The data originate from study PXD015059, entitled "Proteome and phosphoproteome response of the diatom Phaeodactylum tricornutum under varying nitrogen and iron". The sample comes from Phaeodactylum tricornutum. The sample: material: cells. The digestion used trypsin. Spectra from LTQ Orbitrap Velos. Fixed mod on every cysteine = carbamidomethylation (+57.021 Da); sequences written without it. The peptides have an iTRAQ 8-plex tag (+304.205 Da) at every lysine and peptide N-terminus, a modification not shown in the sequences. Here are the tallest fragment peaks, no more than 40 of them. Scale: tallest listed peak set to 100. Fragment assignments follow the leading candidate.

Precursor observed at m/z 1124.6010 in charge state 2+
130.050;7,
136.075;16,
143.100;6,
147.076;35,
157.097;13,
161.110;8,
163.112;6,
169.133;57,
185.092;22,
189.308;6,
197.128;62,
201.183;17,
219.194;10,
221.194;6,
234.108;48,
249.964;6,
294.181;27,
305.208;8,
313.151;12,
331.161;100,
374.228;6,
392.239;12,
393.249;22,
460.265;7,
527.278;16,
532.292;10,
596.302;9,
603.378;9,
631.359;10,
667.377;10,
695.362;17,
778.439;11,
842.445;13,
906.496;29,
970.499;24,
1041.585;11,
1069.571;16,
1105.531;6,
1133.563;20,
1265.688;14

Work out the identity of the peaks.
147.08: y(1)
234.11: y(2)
331.16: y(3)
527.28: y(5)
392.24: b(1)
596.30: b(3)
695.36: b(4)
842.45: b(5)
970.50: b(6)
1133.56: b(7)
130.05: y(1)-NH3
313.15: y(3)-H2O
778.44: b(5)-CH4SO
906.50: b(6)-CH4SO
1265.69: b(9)-CH4SO
667.38: a(4)
157.10: GV internal
169.13: PV-CO internal
185.09: PS internal
197.13: PV internal
294.18: PVP internal
393.25: PVPV internal
136.08: imm(Y)

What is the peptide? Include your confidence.
SM[Oxidation]GVFQYPVPVPVPVPSQ
Probability: 99%

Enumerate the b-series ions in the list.
b1, b3, b4, b5, b6 and b7.

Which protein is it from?
PDZ domain-containing protein (PTTT1_LOCUS6723, A0A8J9WZH8), residues 449 to 466.